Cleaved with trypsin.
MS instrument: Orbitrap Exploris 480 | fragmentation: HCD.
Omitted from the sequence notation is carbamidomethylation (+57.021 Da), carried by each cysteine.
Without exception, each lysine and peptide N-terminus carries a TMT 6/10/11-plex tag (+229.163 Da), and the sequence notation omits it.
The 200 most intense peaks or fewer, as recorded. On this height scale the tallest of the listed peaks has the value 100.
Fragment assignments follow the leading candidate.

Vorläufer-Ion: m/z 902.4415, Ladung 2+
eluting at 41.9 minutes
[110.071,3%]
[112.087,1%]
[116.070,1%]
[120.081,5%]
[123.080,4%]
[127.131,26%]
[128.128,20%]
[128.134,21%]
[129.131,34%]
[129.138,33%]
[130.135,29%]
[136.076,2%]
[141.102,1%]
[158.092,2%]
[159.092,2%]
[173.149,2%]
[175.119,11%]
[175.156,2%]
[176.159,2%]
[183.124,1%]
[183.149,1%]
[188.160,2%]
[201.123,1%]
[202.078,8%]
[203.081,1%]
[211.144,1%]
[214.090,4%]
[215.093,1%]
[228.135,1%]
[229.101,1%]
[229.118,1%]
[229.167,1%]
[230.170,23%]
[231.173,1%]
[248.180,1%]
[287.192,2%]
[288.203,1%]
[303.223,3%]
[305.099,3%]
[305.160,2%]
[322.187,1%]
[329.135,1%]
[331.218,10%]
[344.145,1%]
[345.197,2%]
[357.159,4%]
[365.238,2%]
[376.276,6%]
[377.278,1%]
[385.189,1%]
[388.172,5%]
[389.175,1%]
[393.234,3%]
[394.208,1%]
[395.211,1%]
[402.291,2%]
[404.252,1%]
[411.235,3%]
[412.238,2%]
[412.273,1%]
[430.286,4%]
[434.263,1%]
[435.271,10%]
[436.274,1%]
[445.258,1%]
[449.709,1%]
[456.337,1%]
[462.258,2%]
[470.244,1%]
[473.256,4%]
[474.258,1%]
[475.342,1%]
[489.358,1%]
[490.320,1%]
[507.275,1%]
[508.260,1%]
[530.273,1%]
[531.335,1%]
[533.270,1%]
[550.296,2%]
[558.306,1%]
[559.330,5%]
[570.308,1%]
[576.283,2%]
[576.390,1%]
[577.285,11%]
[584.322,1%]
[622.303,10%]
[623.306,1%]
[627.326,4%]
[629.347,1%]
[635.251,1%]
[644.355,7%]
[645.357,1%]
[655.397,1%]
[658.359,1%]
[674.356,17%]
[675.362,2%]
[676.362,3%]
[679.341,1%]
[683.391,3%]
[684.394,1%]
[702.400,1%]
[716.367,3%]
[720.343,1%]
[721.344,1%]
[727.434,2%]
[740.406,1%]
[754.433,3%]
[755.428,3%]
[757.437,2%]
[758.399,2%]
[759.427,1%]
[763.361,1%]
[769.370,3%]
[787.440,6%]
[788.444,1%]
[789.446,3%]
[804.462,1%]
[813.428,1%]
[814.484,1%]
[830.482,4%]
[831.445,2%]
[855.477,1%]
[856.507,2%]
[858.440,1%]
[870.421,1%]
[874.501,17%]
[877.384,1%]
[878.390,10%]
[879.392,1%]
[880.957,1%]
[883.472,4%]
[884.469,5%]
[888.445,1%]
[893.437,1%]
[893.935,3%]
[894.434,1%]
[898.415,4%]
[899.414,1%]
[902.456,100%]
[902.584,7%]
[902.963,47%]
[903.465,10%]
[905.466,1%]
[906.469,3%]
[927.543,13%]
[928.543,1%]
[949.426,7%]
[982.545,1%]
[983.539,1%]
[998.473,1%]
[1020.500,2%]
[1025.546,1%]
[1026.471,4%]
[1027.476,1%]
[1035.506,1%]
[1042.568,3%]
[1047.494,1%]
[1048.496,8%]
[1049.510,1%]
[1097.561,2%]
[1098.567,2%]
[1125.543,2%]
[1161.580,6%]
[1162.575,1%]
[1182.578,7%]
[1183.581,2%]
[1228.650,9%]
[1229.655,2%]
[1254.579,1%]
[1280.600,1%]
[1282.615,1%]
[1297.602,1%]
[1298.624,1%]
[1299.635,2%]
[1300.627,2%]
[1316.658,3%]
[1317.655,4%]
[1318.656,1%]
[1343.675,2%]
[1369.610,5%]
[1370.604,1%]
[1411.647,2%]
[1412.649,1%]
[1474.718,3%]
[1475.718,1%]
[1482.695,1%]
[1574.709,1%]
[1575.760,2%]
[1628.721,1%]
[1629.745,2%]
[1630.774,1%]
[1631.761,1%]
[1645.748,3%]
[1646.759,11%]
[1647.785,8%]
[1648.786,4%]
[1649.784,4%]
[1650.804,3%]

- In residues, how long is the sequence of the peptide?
  Residues: 12.

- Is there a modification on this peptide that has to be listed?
  No, none to report.

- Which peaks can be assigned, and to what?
  129.131 is reporter ion; 129.138 is reporter ion; 130.135 is reporter ion; 127.131 is reporter ion; 230.170 is cleaved tag; 128.134 is reporter ion; 128.128 is reporter ion; 175.119 is y1; 622.303 is b3; 435.271 is y3; 1182.578 is y9; 120.081 is imm(F); 1369.610 is b9; 898.415 is b5; 1026.471 is b6; 893.935 is prec-NH3²⁺; 769.370 is b4; 393.234 is b1; 906.469 is y7; 158.092 is y1-NH3; 1125.543 is b7; 136.076 is imm(Y); 550.296 is y4; 305.160 is y2-NH3; 1411.647 is y11; 1183.581 is y9 iso1; 365.238 is a1; 507.275 is b2; 344.145 is internal VED; 1370.604 is b9 iso1; 893.437 is prec-H2O²⁺; 1254.579 is b8; 894.434 is prec-NH3²⁺ iso1; 1297.602 is y10; 623.306 is b3 iso1; 1412.649 is y11 iso1; 112.087 is imm(R-NH3); 899.414 is b5 iso1; 1482.695 is b10; 436.274 is y3 iso1; 231.173 is cleaved tag iso1; 1035.506 is y8; 322.187 is y2; 998.473 is a6; 1027.476 is b6 iso1; 679.341 is y5; 870.421 is a5; 533.270 is y4-NH3

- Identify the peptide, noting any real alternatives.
  YNDFEQVEDLFR
Confidence: near certain

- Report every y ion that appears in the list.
  y1, y2, y3, y4, y5, y7, y8, y9, y10 and y11.